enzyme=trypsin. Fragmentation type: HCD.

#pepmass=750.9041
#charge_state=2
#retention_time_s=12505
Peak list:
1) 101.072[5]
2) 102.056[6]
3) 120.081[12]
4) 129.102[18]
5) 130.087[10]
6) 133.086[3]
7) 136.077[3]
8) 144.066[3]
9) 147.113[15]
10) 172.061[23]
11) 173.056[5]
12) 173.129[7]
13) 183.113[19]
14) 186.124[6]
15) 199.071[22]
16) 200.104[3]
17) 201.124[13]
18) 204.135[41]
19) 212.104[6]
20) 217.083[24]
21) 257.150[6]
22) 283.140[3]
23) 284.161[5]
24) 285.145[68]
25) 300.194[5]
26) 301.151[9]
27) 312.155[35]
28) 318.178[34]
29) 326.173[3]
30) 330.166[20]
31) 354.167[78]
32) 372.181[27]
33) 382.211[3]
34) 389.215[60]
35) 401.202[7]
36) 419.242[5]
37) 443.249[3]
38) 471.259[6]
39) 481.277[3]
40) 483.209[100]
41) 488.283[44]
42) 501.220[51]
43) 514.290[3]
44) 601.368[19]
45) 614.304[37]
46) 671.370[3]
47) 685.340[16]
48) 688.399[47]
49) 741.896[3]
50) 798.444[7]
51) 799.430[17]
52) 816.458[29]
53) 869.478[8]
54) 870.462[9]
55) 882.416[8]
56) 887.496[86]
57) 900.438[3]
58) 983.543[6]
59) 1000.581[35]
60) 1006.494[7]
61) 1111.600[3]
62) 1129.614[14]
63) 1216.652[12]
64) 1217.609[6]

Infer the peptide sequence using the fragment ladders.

The precursor, m/z 750.9041 with charge state 2+, has neutral mass 1499.794 Da.

y series from the C-terminal end, starting value H2O + H+ (19.018):
y1 147.113: +128.095 = K
y2 204.135: +57.022 = G
y3 318.178: +114.043 = N
y4 389.215: +71.037 = A
y5 488.283: +99.068 = V
y6 601.368: +113.085 = L/I
y7 688.399: +87.031 = S
y8 816.458: +128.059 = Q
y9 887.496: +71.038 = A
y10 1000.581: +113.085 = L/I
y11 1129.614: +129.033 = E
y12 1216.652: +87.038 = S
Mass difference, last y ion to MH+: 284.15 = possibly Q + R

The b series is read from the N-terminus and starts from a proton (1.007):
b 172.061: +171.054 = possibly G + N
b 285.145: +113.084 = L/I
b 372.181: +87.036 = S
b 501.220: +129.039 = E
b 614.304: +113.084 = L/I
b 685.340: +71.036 = A
b 900.438: +215.098 = possibly N + T, or Q + S

What the steps support is [gap 171.054]LSELAQSLVANGK; they leave the rest open. Each L may be isoleucine.

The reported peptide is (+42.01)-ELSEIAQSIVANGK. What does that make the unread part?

171.054: (+42.01)-E, 171.053 by calculation
The whole peptide comes to 1499.783 Da, against 1499.794 measured.

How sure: 0.99
Fragment assignments:
- b4-H2O, 483.21
- y9, 887.50
- b3-H2O, 354.17
- b2, 285.15
- y4, 389.22
- b4, 501.22
- y7, 688.40
- y5, 488.28
- y2, 204.14
- b5, 614.30
- y10, 1000.58
- LSE-H2O internal, 312.16
- y3, 318.18
- y8, 816.46
- b3, 372.18
- SE internal, 217.08
- b1, 172.06
- SE-H2O internal, 199.07
- LSE internal, 330.17
- LS-H2O internal, 183.11
- y6, 601.37
- y1-H2O, 129.10
- y8-NH3, 799.43
- b6, 685.34
- y1, 147.11
- y11, 1129.61
- LS internal, 201.12
- y12, 1216.65
- y1-NH3, 130.09
- y9-NH3, 870.46
- y3-NH3, 301.15
- y9-H2O, 869.48
- b8-H2O, 882.42
- y8-H2O, 798.44
- SEIA internal, 401.20
- LS-CO internal, 173.13
- y2-H2O, 186.12
- a2, 257.15
- imm E, 102.06
- y5-NH3, 471.26
- imm Q, 101.07
- SIV internal, 300.19
- b8, 900.44
- y7-NH3, 671.37
- a1, 144.07
- LSEI internal, 443.25
- parent-H2O++, 741.90
- AQ internal, 200.10